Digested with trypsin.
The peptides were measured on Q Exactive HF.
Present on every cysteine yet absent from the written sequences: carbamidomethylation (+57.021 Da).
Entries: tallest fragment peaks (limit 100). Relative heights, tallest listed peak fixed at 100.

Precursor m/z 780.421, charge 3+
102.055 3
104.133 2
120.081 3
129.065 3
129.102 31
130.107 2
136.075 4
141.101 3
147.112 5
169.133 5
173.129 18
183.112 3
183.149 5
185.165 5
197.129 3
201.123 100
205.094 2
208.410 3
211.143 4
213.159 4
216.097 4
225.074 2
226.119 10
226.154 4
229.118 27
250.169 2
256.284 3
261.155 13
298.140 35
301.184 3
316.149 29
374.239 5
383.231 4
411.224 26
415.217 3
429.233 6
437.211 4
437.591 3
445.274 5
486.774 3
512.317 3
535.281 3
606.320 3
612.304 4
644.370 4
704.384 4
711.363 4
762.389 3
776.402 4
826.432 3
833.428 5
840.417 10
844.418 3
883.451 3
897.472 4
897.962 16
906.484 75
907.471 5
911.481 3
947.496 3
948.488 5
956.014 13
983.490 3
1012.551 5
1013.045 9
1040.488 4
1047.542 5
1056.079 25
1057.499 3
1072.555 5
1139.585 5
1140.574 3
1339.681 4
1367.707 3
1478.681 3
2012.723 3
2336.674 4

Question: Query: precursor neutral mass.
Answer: Using (m/z − 1.00728) × 3, the mass is 2338.241 Da.

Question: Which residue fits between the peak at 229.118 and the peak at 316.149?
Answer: A gap of 87.031 fits serine (S), residue mass 87.032.

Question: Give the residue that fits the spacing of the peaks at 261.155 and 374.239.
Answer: The distance between the peaks is 113.084, which fits the residue mass of leucine or isoleucine (L/I), 113.084.

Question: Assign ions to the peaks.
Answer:
- 147.112: y1 +K
- 261.155: y2 +N
- 374.239: y3 +L
- 445.274: y4 +A
- 644.370: y6 +QA
- 486.774: y9^2+ +AEK
- 906.484: y16^2+
- 956.014: y17^2+ +V
- 1012.551: y18^2+ +L
- 1056.079: y19^2+ +S
- 704.384: y19^3+
- 229.118: b2 +DI
- 316.149: b3 +S
- 429.233: b4 +L
- 1139.585: b10
- 1367.707: b12 +VE
- 129.102: y1-H2O
- 897.472: y16-H2O^2+
- 897.962: y16-NH3^2+
- 947.496: y17-NH3^2+
- 298.140: b3-H2O
- 411.224: b4-H2O
- 711.363: b13-NH3^2+
- 201.123: a2
- 169.133: int. VP-CO
- 185.165: int. LV-CO
- 197.129: int. VP
- 213.159: int. LV
- 612.304: int. PTRQE
- 102.055: imm(E)
- 130.107: y1-H2O 13C
- 1013.045: y18^2+ 13C

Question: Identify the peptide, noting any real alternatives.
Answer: DISLVPTRQEVEAEKQAALNK (0.99)